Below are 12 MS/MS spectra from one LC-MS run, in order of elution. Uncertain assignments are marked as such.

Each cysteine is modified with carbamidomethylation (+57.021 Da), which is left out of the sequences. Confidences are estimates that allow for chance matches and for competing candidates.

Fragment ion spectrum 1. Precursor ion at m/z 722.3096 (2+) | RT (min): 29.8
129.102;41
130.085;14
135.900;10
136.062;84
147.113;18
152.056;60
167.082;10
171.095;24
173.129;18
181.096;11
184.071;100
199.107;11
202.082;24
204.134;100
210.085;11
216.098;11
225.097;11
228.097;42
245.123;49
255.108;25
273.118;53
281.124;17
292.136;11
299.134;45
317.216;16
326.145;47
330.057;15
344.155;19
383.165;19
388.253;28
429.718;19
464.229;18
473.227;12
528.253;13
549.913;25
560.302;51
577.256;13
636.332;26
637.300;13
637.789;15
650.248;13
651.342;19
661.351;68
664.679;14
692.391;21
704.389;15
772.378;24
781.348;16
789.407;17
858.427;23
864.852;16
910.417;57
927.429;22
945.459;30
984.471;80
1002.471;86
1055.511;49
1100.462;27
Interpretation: GSGAAGSS[Phospho]QTGDALGK (90%) or GSGAAGS[Phospho]SQTGDALGK (10%)
The peaks do not settle the modification site.
Formula: C53H91N18O27P; Calculated mass: 1442.6039 Da; Explained intensity: 52%; Precursor neutral mass: 1442.605 Da
Interpreted peaks (best match):
147.113	y(1)
204.134	y(2)
317.216	y(3)
388.253	y(4)
560.302	y(6)
661.351	y(7)
789.407	y(8)
1100.462	y(11)
202.082	b(3)
273.118	b(4)
344.155	b(5)
129.102	y(1)-H2O
130.085	y(1)-NH3
772.378	y(8)-NH3
858.427	y(9)-H3PO4
429.718	y(9)-H3PO4²⁺
945.459	y(10)-H3PO4
1002.471	y(11)-H3PO4
184.071	b(3)-H2O
255.108	b(4)-H2O
326.145	b(5)-H2O
383.165	b(6)-H2O
245.123	a(4)
216.098	internal SGA

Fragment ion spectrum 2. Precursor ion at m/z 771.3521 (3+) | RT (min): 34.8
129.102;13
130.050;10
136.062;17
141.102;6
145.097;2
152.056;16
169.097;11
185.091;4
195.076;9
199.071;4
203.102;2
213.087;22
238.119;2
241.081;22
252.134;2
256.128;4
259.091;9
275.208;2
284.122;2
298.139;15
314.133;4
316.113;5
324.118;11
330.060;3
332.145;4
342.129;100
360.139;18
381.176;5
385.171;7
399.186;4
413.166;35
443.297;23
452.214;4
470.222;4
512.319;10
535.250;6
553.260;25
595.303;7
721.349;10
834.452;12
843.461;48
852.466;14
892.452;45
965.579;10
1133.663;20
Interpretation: [Acetyl]-SETAPAETAT[Phospho]PAPVEKS[Phospho]PAKK (75%) or [Acetyl]-SETAPAET[Phospho]ATPAPVEKS[Phospho]PAKK (15%)
The peaks do not settle the modification site.
Precursor neutral mass: 2311.034 Da
Interpreted peaks (best match):
275.208	y(2)
443.297	y(4)
130.050	b(1)
259.091	b(2)
360.139	b(3)
129.102	y(1)-H2O
512.319	y(5)-H3PO4
965.579	y(9)-H3PO4
1133.663	y(11)-H3PO4
892.452	y(17)-H3PO4²⁺
241.081	b(2)-H2O
342.129	b(3)-H2O
413.166	b(4)-H2O
332.145	a(3)
141.102	internal AP-CO
169.097	internal AP
298.139	internal PAE
399.186	internal ETAP
470.222	internal PAETA

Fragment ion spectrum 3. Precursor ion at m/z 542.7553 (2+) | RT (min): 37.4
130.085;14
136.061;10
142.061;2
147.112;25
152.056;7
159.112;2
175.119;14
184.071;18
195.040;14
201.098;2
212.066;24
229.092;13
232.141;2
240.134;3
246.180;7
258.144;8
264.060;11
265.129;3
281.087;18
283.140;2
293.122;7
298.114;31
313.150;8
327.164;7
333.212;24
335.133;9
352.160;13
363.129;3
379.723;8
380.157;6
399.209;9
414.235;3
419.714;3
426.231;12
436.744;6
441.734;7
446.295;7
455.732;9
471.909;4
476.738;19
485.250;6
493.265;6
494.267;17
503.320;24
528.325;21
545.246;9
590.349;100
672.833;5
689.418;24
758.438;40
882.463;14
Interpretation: NNS[Phospho]VSGLSVK (99%)
Formula: C41H74N13O19P; Calculated mass: 1083.4962 Da; Explained intensity: 55%; Precursor neutral mass: 1083.496 Da
Interpreted peaks:
147.112	y(1)
246.180	y(2)
333.212	y(3)
446.295	y(4)
503.320	y(5)
590.349	y(6)
689.418	y(7)
229.092	b(2)
130.085	y(1)-NH3
758.438	y(8)-H3PO4
379.723	y(8)-H3PO4²⁺
436.744	y(9)-H3PO4²⁺
212.066	b(2)-NH3
298.114	b(3)-H3PO4
201.098	a(2)
240.134	internal SGL-H2O
258.144	internal SGL

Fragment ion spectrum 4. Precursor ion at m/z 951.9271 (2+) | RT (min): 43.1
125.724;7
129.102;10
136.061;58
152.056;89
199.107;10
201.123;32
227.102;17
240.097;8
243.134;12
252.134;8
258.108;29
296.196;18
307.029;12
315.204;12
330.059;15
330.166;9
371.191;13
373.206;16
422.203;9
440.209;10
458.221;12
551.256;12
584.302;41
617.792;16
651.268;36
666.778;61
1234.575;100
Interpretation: ISLEQPPNGSDT[Phospho]PNPEK (60%) or ISLEQPPNGS[Phospho]DTPNPEK (30%)
The peaks do not settle the modification site.
Precursor neutral mass: 1901.840 Da
Interpreted peaks (best match):
373.206	y(3)
584.302	y(5)
666.778	y(12)²⁺
201.123	b(2)
129.102	y(1)-H2O
1234.575	y(12)-H3PO4
617.792	y(12)-H3PO4²⁺
296.196	b(3)-H2O
199.107	internal PE-CO
227.102	internal PE
240.097	internal EQ-H2O
243.134	internal LE
258.108	internal EQ
330.166	internal SLE
371.191	internal LEQ
458.221	internal SLEQ

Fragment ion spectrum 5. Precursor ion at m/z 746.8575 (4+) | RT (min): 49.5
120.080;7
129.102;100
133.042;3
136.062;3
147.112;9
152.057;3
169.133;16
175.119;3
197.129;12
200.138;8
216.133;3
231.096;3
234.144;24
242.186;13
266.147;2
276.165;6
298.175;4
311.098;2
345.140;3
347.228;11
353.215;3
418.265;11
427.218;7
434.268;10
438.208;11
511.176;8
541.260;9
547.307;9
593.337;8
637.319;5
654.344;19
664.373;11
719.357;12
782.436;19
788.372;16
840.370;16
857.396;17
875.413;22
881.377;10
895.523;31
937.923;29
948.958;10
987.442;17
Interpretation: IKPVTENLVLSSHTGFCQSS[Phospho]GDEALSK (75%) or IKPVTENLVLSSHTGFCQS[Phospho]SGDEALSK (10%)
The peaks do not settle the modification site.
Precursor neutral mass: 2983.401 Da
Interpreted peaks (best match):
147.112	y(1)
234.144	y(2)
347.228	y(3)
418.265	y(4)
547.307	y(5)
719.357	y(7)
242.186	b(2)
782.436	b(7)
895.523	b(8)
129.102	y(1)-H2O
216.133	y(2)-H2O
788.372	y(8)-H3PO4
875.413	y(9)-H3PO4
438.208	y(9)-H3PO4²⁺
298.175	internal PVT
345.140	internal TEN
427.218	internal PVTE
541.260	internal PVTEN
654.344	internal PVTENL
120.080	imm F
133.042	imm C(cam)

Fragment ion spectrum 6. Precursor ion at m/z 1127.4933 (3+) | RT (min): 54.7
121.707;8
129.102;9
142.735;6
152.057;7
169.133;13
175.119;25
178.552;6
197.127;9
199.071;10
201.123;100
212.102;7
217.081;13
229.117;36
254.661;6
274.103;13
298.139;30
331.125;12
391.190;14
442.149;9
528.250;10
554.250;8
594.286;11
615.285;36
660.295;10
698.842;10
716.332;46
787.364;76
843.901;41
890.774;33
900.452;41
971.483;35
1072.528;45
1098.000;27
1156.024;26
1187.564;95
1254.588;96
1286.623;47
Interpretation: DISEGGESPVVQS[Phospho]DEEEVQVDTALATSHTDR (65%) or DISEGGES[Phospho]PVVQSDEEEVQVDTALATSHTDR (20%) or anything else (15%)
The peaks do not settle the modification site.
Precursor neutral mass: 3379.458 Da
Interpreted peaks (best match):
175.119	y(1)
391.190	y(3)
528.250	y(4)
615.285	y(5)
716.332	y(6)
787.364	y(7)
900.452	y(8)
971.483	y(9)
1072.528	y(10)
1187.564	y(11)
594.286	y(11)²⁺
1286.623	y(12)
229.117	b(2)
698.842	y(13)-H2O²⁺
1254.588	y(23)-H3PO4²⁺
298.139	b(3)-H2O
201.123	a(2)
169.133	internal PV-CO
197.127	internal PV
199.071	internal SE-H2O
217.081	internal SE
274.103	internal SEG
331.125	internal SEGG

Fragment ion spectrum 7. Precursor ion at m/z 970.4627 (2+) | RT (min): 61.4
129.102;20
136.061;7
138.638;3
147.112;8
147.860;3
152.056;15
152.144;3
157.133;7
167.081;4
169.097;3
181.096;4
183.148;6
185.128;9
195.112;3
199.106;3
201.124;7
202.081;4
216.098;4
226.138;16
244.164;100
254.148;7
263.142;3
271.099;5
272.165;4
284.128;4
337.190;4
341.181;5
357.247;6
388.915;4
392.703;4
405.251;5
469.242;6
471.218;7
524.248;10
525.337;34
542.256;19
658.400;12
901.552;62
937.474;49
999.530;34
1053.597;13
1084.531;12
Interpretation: ALSSGGSITS[Phospho]PPLS[Phospho]PALPK (35%) or ALSSGGS[Phospho]ITSPPLS[Phospho]PALPK (30%) or ALS[Phospho]SGGSITSPPLS[Phospho]PALPK (10%) or ALSS[Phospho]GGSITSPPLS[Phospho]PALPK (10%) or anything else (15%)
The peaks do not settle the modification site.
Precursor neutral mass: 1938.911 Da
Interpreted peaks (best match):
147.112	y(1)
244.164	y(2)
357.247	y(3)
525.337	y(5)
999.530	y(9)
185.128	b(2)
129.102	y(1)-H2O
901.552	y(9)-H3PO4
254.148	b(3)-H2O
341.181	b(4)-H2O
542.256	b(7)-H2O
157.133	a(2)
169.097	internal PA
195.112	internal PP
201.124	internal LS
202.081	internal SGG

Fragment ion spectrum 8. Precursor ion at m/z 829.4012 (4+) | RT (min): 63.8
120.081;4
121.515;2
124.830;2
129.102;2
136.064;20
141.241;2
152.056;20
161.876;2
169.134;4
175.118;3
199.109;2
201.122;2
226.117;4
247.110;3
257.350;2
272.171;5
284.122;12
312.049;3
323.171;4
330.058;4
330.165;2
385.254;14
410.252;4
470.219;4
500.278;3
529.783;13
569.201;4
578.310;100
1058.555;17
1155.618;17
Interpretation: LTDPKEDPIY[Phospho]DEPEGLAPVPPQGLYDLPR (85%) or LT[Phospho]DPKEDPIYDEPEGLAPVPPQGLYDLPR (5%)
The peaks do not settle the modification site.
Formula: C147H225N34O51P; Calculated mass: 3313.5796 Da; Explained intensity: 70%; Precursor neutral mass: 3313.576 Da
Interpreted peaks (best match):
175.118	y(1)
272.171	y(2)
385.254	y(3)
500.278	y(4)
1058.555	y(9)
529.783	y(9)²⁺
1155.618	y(10)
578.310	y(10)²⁺
330.165	b(3)
323.171	y(5)-H2O²⁺
226.117	internal PQ
284.122	internal PEG
569.201	internal DPIY[Phospho]

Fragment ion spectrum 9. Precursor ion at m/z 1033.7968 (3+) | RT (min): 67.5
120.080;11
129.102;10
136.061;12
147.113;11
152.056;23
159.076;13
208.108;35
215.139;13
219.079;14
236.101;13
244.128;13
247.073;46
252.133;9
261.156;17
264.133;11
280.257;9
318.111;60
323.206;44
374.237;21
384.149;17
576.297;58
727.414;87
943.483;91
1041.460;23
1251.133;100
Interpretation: TGSSS[Phospho]PPGGPPKPGSQLDSMLGS[Phospho]LQSDLNK (25%) or TGSSSPPGGPPKPGSQLDS[Phospho]MLGS[Phospho]LQSDLNK (15%) or TGSS[Phospho]SPPGGPPKPGSQLDSMLGS[Phospho]LQSDLNK (5%) or TGS[Phospho]SSPPGGPPKPGSQLDSMLGS[Phospho]LQSDLNK (5%) or anything else (50%)
The peaks do not settle the modification site.
Precursor neutral mass: 3098.369 Da
Interpreted peaks (best match):
147.113	y(1)
261.156	y(2)
374.237	y(3)
576.297	y(5)
1041.460	y(9)
159.076	b(2)
129.102	y(1)-H2O
244.128	y(2)-NH3
943.483	y(9)-H3PO4
252.133	internal PPG
323.206	internal PPK

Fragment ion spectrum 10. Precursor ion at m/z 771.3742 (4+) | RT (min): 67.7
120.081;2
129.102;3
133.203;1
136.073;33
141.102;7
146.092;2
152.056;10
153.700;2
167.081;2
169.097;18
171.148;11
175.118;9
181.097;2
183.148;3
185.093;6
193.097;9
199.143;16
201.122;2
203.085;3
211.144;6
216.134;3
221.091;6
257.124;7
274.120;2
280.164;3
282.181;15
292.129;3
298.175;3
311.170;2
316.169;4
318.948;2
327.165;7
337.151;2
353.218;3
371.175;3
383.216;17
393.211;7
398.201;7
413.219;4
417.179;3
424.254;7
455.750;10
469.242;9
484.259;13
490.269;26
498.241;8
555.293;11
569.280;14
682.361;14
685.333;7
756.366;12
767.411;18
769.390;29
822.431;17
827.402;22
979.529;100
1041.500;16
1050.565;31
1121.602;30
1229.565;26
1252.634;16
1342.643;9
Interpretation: SKSLS[Phospho]PS[Phospho]LLGYQQPALMAAPLSLADAHR (25%) or SKS[Phospho]LS[Phospho]PSLLGYQQPALMAAPLSLADAHR (25%) or SKSLS[Phospho]PSLLGY[Phospho]QQPALMAAPLSLADAHR (15%) or SKS[Phospho]LSPS[Phospho]LLGYQQPALMAAPLSLADAHR (10%) or anything else (25%)
The peaks do not settle the modification site.
Precursor neutral mass: 3081.468 Da
Interpreted peaks (best match):
175.118	y(1)
383.216	y(3)
498.241	y(4)
569.280	y(5)
682.361	y(6)
769.390	y(7)
979.529	y(9)
490.269	y(9)²⁺
1050.565	y(10)
1121.602	y(11)
1252.634	y(12)
767.411	y(15)²⁺
216.134	b(2)
292.129	b(5)²⁺
822.431	y(16)-H2O²⁺
141.102	internal PA-CO
169.097	internal PA
183.148	internal PL-CO
193.097	internal GY-CO
201.122	internal SL
203.085	internal MA
211.144	internal PL
221.091	internal GY
257.124	internal QQ
274.120	internal MAA
280.164	internal PLS-H2O
282.181	internal PAL
298.175	internal PLS
316.169	internal ALM
353.218	internal AAPL
371.175	internal MAAP
413.219	internal PALM
484.259	internal PALMA
555.293	internal PALMAA
Probable co-eluting peptide: VVIGMDVAASEFFR/2 at m/z 770.89, with b(2) 199.143, y(5) 685.333, y(6) 756.366, y(7) 827.402, y(9) 1041.500, y(11) 1229.565, y(12) 1342.643

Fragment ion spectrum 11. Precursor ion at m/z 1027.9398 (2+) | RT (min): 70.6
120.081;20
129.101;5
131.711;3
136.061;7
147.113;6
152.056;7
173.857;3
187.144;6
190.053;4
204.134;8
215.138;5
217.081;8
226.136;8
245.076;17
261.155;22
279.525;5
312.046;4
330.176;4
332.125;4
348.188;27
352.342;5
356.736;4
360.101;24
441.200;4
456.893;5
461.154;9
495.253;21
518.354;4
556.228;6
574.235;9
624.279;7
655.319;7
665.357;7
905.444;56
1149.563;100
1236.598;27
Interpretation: LTDEDFSPFGS[Phospho]GGGLFSGGK (99%)
Formula: C88H128N21O34P; Calculated mass: 2053.8670 Da; Explained intensity: 83%; Precursor neutral mass: 2053.865 Da
Interpreted peaks:
147.113	y(1)
204.134	y(2)
261.155	y(3)
348.188	y(4)
495.253	y(5)
665.357	y(7)
624.279	y(13)²⁺
215.138	b(2)
574.235	b(5)
129.101	y(1)-H2O
330.176	y(4)-H2O
905.444	y(11)-H3PO4
1149.563	y(13)-H3PO4
1236.598	y(14)-H3PO4
441.200	b(4)-H2O
556.228	b(5)-H2O
187.144	a(2)
217.081	internal TD
245.076	internal DE
360.101	internal DED
120.081	imm F

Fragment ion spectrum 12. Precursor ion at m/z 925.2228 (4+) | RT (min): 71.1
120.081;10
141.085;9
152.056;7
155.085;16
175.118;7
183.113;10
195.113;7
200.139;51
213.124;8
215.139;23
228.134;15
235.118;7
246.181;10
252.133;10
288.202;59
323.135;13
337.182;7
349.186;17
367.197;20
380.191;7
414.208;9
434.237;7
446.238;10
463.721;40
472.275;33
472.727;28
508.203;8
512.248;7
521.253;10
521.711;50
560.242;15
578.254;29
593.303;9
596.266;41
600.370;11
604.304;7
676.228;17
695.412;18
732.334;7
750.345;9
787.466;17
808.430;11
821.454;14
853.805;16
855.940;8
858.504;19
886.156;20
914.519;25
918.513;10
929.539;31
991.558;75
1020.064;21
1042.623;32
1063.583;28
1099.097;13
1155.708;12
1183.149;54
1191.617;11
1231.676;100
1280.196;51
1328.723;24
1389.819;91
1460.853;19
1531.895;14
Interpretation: EAAS[Phospho]PGTPGPPPPPPAASGPGPGAAAAPHLLAASILADLR (85%) or EAASPGT[Phospho]PGPPPPPPAASGPGPGAAAAPHLLAASILADLR (15%)
The peaks do not settle the modification site.
Formula: C162H258N45O52P; Calculated mass: 3696.8665 Da; Explained intensity: 65%; Precursor neutral mass: 3696.862 Da
Interpreted peaks (best match):
175.118	y(1)
288.202	y(2)
787.466	y(7)
858.504	y(8)
929.539	y(9)
1042.623	y(10)
1155.708	y(11)
1389.819	y(13)
695.412	y(13)²⁺
1460.853	y(14)
1531.895	y(15)
914.519	y(19)²⁺
991.558	y(21)²⁺
1020.064	y(22)²⁺
1063.583	y(23)²⁺
1099.097	y(24)²⁺
1183.149	y(26)²⁺
1231.676	y(27)²⁺
821.454	y(27)³⁺
1280.196	y(28)²⁺
853.805	y(28)³⁺
1328.723	y(29)²⁺
886.156	y(29)³⁺
918.513	y(30)³⁺
596.266	b(7)-H3PO4
676.228	b(7)-H2O
750.345	b(9)-H3PO4
195.113	internal PP
235.118	internal PH
252.133	internal PGP
349.186	internal PGPP
380.191	internal PGPGA
434.237	internal PPPAA
446.238	internal PGPPP

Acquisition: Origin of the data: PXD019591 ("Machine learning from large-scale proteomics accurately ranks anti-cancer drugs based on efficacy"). Taxon: Homo sapiens. Conditions of this sample: material: cancer cell line. Digestion protease: trypsin. Mass spectrometer used: Q Exactive Plus.